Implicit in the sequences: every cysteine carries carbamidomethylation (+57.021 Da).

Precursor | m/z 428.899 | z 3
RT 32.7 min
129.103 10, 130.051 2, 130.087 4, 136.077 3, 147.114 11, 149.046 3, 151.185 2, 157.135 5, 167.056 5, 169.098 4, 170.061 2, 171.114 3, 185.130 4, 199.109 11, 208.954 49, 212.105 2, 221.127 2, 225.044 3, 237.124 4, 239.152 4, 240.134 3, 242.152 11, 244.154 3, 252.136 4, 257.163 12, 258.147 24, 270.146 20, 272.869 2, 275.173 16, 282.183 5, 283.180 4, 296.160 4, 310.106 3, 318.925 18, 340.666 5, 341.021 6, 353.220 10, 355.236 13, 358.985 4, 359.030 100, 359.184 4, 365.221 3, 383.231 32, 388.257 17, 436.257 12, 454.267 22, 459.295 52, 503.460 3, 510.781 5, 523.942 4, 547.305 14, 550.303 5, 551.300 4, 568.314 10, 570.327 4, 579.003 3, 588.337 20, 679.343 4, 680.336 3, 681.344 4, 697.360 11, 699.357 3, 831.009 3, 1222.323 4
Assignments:
| m/z | ion |
|---|---|
| 147.114 | y1 +K |
| 275.173 | y2 +Q |
| 388.257 | y3 +L |
| 459.295 | y4 +A |
| 588.337 | y5 +E |
| 199.109 | b2 +TP |
| 270.146 | b3 +A |
| 383.231 | b4 +L |
| 454.267 | b5 +A |
| 568.314 | b6 +N |
| 697.360 | b7 +E |
| 129.103 | y1-H2O |
| 130.087 | y1-NH3 |
| 257.163 | y2-H2O |
| 258.147 | y2-NH3 |
| 570.327 | y5-H2O |
| 252.136 | b3-H2O |
| 365.221 | b4-H2O |
| 436.257 | b5-H2O |
| 550.303 | b6-H2O |
| 679.343 | b7-H2O |
| 680.336 | b7-NH3 |
| 171.114 | a2 |
| 242.152 | a3 |
| 355.236 | a4 |
| 157.135 | int(AL-CO) |
| 169.098 | int(PA) |
| 185.130 | int(AL) |
| 282.183 | int(PAL) |
| 353.220 | int(PALA) |
Top hit: TPALANEEALQK
Confidence: very strong
Other contenders: none close
Modified residues: none
Bond coverage: 10 of 11
From protein: Mitochondrial fission regulator 1 (MTFR1, Q15390)
Residues: 132-143
Protein's organism: Homo sapiens
Observed mass: 1283.675 Da
Residues whose order the peaks leave open: T1-P2

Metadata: Origin (species): Homo sapiens. Proteins were digested with trypsin. The peptide ions were fragmented by HCD.